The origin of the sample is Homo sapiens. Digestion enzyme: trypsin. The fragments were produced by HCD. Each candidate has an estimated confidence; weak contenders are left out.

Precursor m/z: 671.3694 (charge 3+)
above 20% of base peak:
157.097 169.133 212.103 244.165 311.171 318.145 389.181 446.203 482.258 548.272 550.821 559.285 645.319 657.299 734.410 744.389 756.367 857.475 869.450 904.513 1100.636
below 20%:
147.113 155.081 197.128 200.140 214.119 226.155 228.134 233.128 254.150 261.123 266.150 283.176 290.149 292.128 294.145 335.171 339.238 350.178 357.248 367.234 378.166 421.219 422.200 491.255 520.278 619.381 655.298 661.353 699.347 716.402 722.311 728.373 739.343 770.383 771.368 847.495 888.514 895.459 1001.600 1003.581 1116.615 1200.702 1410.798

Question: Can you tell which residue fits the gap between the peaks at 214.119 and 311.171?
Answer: gap=97.052; residue=proline (P); residue mass=97.053

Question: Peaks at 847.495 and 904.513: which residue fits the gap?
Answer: Delta = 57.018; match: glycine (G) (residue mass 57.021).

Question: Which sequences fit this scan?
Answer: [+43.0058]-IGPYQPNVPVGIDYVIPK
Certainty: confident, 99%

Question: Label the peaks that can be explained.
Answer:
ion	m/z
y1	147.11
y2	244.17
y3	357.25
y5	619.38
y6	734.41
y7	847.50
y8	904.51
y9	1003.58
y10	1100.64
y10++	550.82
y13	1410.80
b1	157.10
b2	214.12
b3	311.17
b6	699.35
y2-H2O	226.16
y3-H2O	339.24
y6-H2O	716.40
a3	283.18
int. PVG	254.15
int. GPY	318.15
int. PVGI	367.23
int. DYV	378.17
int. PYQ	389.18
int. GPYQ	446.20
int. PVGID	482.26

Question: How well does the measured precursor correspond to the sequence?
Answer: m/z calculated: 671.3666. Resulting error: +4.2 ppm.

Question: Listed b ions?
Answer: b1, b2, b3 and b6.